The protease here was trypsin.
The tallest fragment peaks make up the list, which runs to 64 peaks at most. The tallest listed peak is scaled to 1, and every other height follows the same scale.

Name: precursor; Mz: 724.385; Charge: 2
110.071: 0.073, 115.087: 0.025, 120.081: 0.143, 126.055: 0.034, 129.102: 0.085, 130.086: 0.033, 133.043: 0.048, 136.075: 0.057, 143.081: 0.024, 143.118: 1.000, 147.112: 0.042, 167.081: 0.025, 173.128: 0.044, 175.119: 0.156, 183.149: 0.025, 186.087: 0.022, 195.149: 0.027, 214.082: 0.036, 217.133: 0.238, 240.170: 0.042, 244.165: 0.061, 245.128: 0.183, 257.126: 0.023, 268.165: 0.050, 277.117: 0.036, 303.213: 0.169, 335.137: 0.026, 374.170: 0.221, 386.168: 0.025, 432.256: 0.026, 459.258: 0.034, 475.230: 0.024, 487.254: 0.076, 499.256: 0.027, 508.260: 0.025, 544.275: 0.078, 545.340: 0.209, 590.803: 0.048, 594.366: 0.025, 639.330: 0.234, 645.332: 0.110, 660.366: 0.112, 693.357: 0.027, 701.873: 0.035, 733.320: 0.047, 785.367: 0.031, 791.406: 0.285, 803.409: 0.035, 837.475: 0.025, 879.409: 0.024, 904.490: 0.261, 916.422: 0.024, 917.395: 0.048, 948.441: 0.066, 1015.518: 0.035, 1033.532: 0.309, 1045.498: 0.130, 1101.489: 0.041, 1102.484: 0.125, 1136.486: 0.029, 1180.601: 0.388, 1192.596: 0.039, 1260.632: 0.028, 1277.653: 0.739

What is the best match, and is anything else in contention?
[+57.0215]-IPFEIMDLEKR, 0.85

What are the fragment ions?
120.081: imm F | 143.118: a1 | 175.119: y1 | 217.133: internal PF-CO | 240.170: a2 | 245.128: internal PF | 268.165: b2 | 277.117: internal FE | 303.213: y2 | 374.170: internal PFE | 432.256: y3 | 487.254: internal PFEI | 508.260: y8-H2O++ | 544.275: b4 | 545.340: y4 | 590.803: y9++ | 639.330: y10++ | 660.366: y5 | 733.320: internal PFEIMD | 791.406: y6 | 904.490: y7 | 1015.518: y8-H2O | 1033.532: y8 | 1180.601: y9 | 1260.632: y10-NH3 | 1277.653: y10

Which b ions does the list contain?
b2 and b4.

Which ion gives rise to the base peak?
m/z 143.118, ion a1, the first residue (I), charge 1+, minus CO.

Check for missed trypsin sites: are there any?
Missed after K10; count 1.

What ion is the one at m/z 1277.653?
The ion y10 accounts for m/z 1277.653: the last 10 residues (PFEIMDLEKR), charge 1+.